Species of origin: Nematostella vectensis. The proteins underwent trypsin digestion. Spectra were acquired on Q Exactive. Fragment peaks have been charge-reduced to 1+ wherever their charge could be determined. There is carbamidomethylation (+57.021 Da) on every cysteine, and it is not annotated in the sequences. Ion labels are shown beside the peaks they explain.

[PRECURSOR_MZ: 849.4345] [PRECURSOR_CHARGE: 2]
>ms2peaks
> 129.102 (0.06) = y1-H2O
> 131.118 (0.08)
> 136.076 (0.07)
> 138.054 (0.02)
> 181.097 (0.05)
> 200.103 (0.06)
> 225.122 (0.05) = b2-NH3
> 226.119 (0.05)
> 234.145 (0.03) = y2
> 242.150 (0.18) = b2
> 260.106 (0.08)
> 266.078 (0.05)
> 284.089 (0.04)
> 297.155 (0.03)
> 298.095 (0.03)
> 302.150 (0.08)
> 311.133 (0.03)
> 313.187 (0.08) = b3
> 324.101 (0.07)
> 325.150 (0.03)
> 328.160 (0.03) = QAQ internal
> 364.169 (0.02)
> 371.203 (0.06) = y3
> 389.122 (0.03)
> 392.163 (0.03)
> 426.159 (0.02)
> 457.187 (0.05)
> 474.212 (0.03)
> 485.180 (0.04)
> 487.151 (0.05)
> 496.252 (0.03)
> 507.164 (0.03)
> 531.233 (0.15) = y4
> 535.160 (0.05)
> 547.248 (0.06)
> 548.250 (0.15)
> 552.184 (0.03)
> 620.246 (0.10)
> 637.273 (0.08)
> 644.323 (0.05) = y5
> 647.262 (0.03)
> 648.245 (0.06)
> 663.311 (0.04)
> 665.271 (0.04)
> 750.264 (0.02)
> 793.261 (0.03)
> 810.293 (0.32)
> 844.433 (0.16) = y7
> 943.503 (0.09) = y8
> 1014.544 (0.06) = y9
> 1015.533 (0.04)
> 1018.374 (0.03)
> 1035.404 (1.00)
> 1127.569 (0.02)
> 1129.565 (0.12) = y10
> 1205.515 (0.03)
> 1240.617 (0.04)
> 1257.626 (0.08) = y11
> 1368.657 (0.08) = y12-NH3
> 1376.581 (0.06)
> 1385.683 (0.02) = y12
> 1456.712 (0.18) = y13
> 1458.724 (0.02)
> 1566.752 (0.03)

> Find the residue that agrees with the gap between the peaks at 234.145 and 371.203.
Here the gap is 137.058, a match for histidine (H) with its residue mass of 137.059.

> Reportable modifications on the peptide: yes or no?
None.

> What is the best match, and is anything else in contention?
IQAQQDAVSLICHSK (confidence 0.99)

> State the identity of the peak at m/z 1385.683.
mz=1385.683; ion=y12; description=the last 12 residues (QQDAVSLICHSK), charge 1+

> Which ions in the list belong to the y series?
y2, y3, y4, y5, y7, y8, y9, y10, y11, y12 and y13.